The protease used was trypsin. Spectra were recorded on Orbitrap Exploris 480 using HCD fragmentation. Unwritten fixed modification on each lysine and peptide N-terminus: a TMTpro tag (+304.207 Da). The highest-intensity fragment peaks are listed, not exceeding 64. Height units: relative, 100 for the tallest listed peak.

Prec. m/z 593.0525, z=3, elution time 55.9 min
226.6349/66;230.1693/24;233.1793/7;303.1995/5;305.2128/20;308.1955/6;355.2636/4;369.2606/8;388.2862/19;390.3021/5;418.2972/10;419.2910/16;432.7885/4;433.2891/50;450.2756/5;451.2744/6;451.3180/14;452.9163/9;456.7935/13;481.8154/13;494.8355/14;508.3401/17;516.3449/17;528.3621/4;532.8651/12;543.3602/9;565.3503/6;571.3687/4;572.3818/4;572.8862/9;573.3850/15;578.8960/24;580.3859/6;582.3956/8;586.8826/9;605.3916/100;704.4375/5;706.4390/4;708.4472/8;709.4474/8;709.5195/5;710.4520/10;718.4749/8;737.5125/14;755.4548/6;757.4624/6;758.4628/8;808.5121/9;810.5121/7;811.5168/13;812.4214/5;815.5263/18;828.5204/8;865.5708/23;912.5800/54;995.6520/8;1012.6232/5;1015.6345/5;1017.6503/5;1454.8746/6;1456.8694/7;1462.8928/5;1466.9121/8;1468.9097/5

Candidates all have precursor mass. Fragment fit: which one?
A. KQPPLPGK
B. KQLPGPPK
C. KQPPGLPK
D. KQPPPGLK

Choice A (KQPPLPGK). Matches among the b and y ions: 14 for A, 7 for B, 10 for C and 10 for D.

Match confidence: 99%
Fragment annotation:
  451.3180 y1
  508.3401 y2
  605.3916 y3
  303.1995 y3++
  718.4749 y4
  815.5263 y5
  912.5800 y6
  456.7935 y6++
  737.5125 b1
  369.2606 b1++
  865.5708 b2
  433.2891 b2++
  481.8154 b3++
  586.8826 b5++
  709.5195 a1
  308.1955 internal PPL
  305.2128 cleaved tag